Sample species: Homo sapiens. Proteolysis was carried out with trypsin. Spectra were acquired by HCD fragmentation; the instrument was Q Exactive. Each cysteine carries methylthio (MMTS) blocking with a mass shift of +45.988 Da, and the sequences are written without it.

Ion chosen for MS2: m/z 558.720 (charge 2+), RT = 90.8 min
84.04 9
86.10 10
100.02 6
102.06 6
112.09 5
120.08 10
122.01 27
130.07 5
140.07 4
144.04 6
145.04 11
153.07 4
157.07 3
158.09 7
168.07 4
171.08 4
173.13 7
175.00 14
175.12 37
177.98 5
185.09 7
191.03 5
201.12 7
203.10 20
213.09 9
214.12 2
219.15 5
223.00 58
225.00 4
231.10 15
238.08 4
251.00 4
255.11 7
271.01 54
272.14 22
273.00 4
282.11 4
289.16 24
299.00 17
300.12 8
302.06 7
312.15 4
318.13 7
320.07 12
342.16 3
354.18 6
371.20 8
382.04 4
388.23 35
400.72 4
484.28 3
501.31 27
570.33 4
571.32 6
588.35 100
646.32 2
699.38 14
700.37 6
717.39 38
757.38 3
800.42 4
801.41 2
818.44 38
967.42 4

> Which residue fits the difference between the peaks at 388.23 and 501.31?
Difference 113.08, in line with leucine or isoleucine (L/I) (residue mass 113.08).

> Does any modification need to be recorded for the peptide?
No modifications to list.

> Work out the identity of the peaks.
175.12 y1 +R | 289.16 y2 +N | 388.23 y3 +V | 501.31 y4 +L | 588.35 y5 +S | 717.39 y6 +E | 818.44 y7 +T | 299.00 b2 +CC | 158.09 y1-NH3 | 272.14 y2-NH3 | 371.20 y3-NH3 | 484.28 y4-NH3 | 570.33 y5-H2O | 571.32 y5-NH3 | 699.38 y6-H2O | 800.42 y7-H2O | 801.41 y7-NH3 | 400.72 y7-H2O++ | 382.04 b3-H2O | 122.01 a1 | 271.01 a2 | 173.13 int(SL-CO) | 201.12 int(SL) | 203.10 int(TE-CO) | 213.09 int(TE-H2O) | 214.12 int(VN) | 231.10 int(TE) | 300.12 int(TES-H2O) | 318.13 int(TES) | 84.04 Imm-E-H2O | 86.10 Imm-L/I | 102.06 Imm-E | 112.09 Imm-R-NH3

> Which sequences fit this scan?
CCTESLVNR, 99%